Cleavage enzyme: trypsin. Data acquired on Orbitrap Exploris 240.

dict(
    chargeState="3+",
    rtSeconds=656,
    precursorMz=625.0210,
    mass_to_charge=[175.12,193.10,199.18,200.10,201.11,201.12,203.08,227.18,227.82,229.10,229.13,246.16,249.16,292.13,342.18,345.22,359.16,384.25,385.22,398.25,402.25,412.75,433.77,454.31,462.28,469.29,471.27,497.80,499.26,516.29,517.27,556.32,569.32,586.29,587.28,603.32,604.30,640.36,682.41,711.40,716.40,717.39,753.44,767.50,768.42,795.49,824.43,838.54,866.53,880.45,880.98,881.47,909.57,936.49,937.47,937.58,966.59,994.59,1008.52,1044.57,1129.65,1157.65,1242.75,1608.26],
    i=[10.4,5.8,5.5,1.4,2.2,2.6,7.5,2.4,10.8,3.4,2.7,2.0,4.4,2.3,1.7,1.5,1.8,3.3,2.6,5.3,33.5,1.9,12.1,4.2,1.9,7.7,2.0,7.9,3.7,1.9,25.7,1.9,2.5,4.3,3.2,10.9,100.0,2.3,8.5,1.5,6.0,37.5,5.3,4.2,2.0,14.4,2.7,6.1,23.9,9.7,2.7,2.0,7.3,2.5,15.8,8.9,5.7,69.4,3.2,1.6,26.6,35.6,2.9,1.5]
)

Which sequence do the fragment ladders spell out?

From precursor m/z 625.0210 and charge 3+, the neutral mass comes to 1872.041 Da.

The y ions, taken from the C-terminus, build up from water plus a proton (19.018):
y1 175.12: +156.10 = R
y2 246.16: +71.04 = A
y3 345.22: +99.06 = V
y4 402.25: +57.03 = G
y5 516.29: +114.04 = N
y6 603.32: +87.03 = S
y7 716.40: +113.08 = L/I
y9 936.49: +220.09 = possibly G + Y
Interval from the last y ion to the full peptide (MH+): 936.56 = a gap (residues unknown)

b ions read from the N-terminal end; the starting point is a proton (1.007):
b2 227.18: +226.17 = maybe L/I + L/I
b4 454.31: +227.13 = possibly A + R, or L/I + N, or Q + V
b6 682.41: +228.10 = possibly D + L/I, or E + V, or M + P, or N + N
b7 795.49: +113.08 = L/I
b8 866.53: +71.04 = A
b 994.59: +128.06 = possibly Q, or A + G
b 1157.65: +163.06 = Y

Given the precursor mass, the b ion at 866.53 and the y ion at 936.49 break bonds that are 71.04 apart: A
Given the precursor mass, the b ion at 994.59 and the y ion at 936.49 break bonds that are 57.02 apart: G

These steps get as far as <226.17><227.13><228.10>LAAGYLSNGVAR, leaving the gaps open. Each L may be isoleucine.

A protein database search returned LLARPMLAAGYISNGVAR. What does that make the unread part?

226.17 = LL (calculated 226.168)
227.13 = AR (calculated 227.138)
228.10 = PM (calculated 228.093)
Total: 1872.040 Da calculated, 1872.041 Da from the precursor.

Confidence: 0.99
Fragment assignments: b10 994.59, b11 1157.65, y4 402.25, a11 1129.65, b8 866.53, b7 795.49, b8++ 433.77, y6 603.32, y1 175.12, b6 682.41, b10++ 497.80, b9++ 469.29, a8 838.54, y7 716.40, a10 966.59, a2 199.18, b7++ 398.25, y6-NH3 586.29, a7 767.50, b4 454.31, y5-NH3 499.26, int. PM 229.10, y2-NH3 229.13, int. IS 201.12, y4-NH3 385.22, y9 936.49, b2 227.18, int. AGY 292.13, int. PM-CO 201.11, y2 246.16, y5 516.29, int. PML 342.18, y3 345.22, int. AAG 200.10